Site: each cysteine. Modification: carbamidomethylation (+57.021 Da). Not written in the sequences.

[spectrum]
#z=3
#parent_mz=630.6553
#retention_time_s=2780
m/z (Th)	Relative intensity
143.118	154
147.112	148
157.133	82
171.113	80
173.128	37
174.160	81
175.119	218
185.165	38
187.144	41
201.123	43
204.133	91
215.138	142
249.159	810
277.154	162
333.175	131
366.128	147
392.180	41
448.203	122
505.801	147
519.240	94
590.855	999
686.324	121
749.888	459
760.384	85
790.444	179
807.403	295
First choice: YLDPEAEAKIAAVAN(+0.98)Q(+0.98)GK [90%]
Calculated mass: 1888.9418 Da
Fragment assignments: internal AV-CO 143.118, y1 147.112, internal AV 171.113, y2 204.133, a2 249.159, b2 277.154, y3 333.175, b3 392.180, y4 448.203, y5 519.240, y15²⁺ 749.888, y8 760.384, y16²⁺ 807.403

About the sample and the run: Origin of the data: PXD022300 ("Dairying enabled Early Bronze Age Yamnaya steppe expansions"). Experimental condition: organism: Homo sapiens; material: dental calculus (ancient). Peptides were generated by digestion with trypsin. MS/MS acquired on Q Exactive HF.